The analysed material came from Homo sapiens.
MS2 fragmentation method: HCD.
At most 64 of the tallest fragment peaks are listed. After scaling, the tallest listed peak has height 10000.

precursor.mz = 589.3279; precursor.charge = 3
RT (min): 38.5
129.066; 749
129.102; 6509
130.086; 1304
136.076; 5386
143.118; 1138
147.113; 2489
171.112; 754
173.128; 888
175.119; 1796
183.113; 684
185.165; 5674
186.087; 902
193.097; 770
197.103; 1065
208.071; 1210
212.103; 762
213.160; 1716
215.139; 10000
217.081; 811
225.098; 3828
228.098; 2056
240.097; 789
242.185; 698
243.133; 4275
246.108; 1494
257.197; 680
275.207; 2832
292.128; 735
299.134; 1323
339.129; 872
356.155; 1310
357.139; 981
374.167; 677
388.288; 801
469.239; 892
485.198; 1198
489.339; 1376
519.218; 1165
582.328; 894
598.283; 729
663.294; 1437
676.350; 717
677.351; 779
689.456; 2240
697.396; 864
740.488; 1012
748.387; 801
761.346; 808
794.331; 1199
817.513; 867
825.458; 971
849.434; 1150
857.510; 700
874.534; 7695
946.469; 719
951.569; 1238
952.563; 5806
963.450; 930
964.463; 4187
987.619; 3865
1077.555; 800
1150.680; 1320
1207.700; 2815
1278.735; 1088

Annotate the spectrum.
147.113: y1 +K; 275.207: y2 +K; 388.288: y3 +I; 489.339: y4 +T; 689.456: y6 +VT; 817.513: y7 +Q; 874.534: y8 +G; 987.619: y9 +L; 1150.680: y10 +Y; 1207.700: y11 +G; 1278.735: y12 +A; 243.133: b2 +IE; 129.102: y1-H2O; 130.086: y1-NH3; 257.197: y2-H2O; 857.510: y8-NH3; 598.283: b7-H2O; 761.346: b8-H2O; 215.139: a2; 129.066: int(AG); 143.118: int(LG-CO); 171.112: int(LG); 186.087: int(GQ); 217.081: int(ES); 228.098: int(SGT-H2O); 242.185: int(IK); 246.108: int(SGT); 292.128: int(AGY); 136.076: imm Y

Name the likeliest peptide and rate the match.
IESGTAGYLGQVTTIKK, secure, 99%

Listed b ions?
b2.